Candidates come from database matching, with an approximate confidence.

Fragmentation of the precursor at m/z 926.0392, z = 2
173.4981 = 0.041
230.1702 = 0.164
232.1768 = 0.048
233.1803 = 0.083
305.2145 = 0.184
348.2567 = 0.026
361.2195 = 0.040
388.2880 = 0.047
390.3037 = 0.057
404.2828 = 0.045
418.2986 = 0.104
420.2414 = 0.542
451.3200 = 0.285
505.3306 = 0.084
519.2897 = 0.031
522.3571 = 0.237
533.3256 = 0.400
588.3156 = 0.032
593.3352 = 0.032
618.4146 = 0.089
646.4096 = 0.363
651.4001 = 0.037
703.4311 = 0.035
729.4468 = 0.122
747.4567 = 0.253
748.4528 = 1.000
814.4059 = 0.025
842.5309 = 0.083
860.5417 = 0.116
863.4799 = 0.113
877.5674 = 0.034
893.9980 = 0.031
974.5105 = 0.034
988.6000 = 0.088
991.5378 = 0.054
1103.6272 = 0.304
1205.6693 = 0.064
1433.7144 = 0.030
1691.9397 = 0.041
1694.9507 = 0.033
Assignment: [+304.2071]-DLITLQDPEAK[+304.2071]
Confidence: secure
Modified residues: a TMTpro tag on the N-terminus and a TMTpro tag on K11 | Calculated monoisotopic mass: 1850.0646 Da | Precursor mass error: -0.4 ppm | Intensity explained: 82% | Bond coverage: 10 of 10 | Protein match: NADH-cytochrome b5 reductase 2 (Cyb5r2, Q6AY12) | Residues: 7-17 | Residues the ladder does not order: none
Peak labels: 451.3200: y(1) | 522.3571: y(2) | 651.4001: y(3) | 748.4528: y(4) | 863.4799: y(5) | 991.5378: y(6) | 1205.6693: y(8) | 420.2414: b(1) | 533.3256: b(2) | 646.4096: b(3) | 747.4567: b(4) | 860.5417: b(5) | 988.6000: b(6) | 1103.6272: b(7) | 974.5105: y(6)-NH3 | 729.4468: b(4)-H2O | 842.5309: b(5)-H2O | 505.3306: a(2) | 618.4146: a(3) | 305.2145: intact tag

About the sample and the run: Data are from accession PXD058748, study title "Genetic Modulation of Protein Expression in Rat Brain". Sample from Rattus norvegicus. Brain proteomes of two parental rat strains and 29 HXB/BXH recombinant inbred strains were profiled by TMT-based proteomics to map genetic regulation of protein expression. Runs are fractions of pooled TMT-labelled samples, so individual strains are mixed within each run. Conditions of this sample: material: whole brain. Proteins were cut into peptides with trypsin. Note that the data were acquired on Orbitrap Fusion with HCD fragmentation.